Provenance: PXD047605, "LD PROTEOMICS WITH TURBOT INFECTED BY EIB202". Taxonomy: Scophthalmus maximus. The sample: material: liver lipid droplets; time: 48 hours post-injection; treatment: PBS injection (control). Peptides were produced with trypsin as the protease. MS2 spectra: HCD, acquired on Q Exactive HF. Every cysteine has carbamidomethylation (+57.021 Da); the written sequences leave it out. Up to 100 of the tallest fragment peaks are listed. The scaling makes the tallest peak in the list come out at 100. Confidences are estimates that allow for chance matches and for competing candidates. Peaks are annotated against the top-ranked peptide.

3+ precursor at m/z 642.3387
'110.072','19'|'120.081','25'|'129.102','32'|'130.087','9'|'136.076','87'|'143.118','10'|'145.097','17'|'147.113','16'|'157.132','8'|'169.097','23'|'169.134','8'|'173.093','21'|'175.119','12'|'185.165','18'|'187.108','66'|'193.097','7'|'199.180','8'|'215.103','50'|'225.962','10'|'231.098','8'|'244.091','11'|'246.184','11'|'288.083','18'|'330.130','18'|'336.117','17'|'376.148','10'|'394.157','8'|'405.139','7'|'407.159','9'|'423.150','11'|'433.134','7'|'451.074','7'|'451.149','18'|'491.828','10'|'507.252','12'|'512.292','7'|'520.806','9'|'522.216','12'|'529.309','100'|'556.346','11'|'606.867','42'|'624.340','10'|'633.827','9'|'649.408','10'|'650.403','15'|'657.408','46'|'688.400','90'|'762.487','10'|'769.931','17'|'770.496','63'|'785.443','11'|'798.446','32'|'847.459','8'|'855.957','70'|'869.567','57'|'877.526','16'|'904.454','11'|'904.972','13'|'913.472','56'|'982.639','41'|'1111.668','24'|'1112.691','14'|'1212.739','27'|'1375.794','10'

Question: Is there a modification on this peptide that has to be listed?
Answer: None.

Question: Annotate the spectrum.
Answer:
| m/z | ion |
|---|---|
| 175.119 | y1 |
| 529.309 | y5 |
| 657.408 | y6 |
| 770.496 | y7 |
| 869.567 | y8 |
| 982.639 | y9 |
| 491.828 | y9^2 |
| 556.346 | y10^2 |
| 1212.739 | y11 |
| 606.867 | y11^2 |
| 1375.794 | y12 |
| 688.400 | y12^2 |
| 769.931 | y13^2 |
| 798.446 | y14^2 |
| 855.957 | y15^2 |
| 913.472 | y16^2 |
| 215.103 | b2 |
| 330.130 | b3 |
| 904.454 | y16-18^2 |
| 187.108 | a2 |
| 231.098 | internal TE |
| 288.083 | internal DDG |
| 336.117 | internal DGY |
| 451.149 | internal DDGY |
| 136.076 | immonium Y |

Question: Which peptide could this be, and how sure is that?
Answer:
  VDDGYYTEIVLKPSGLR	firm, 99%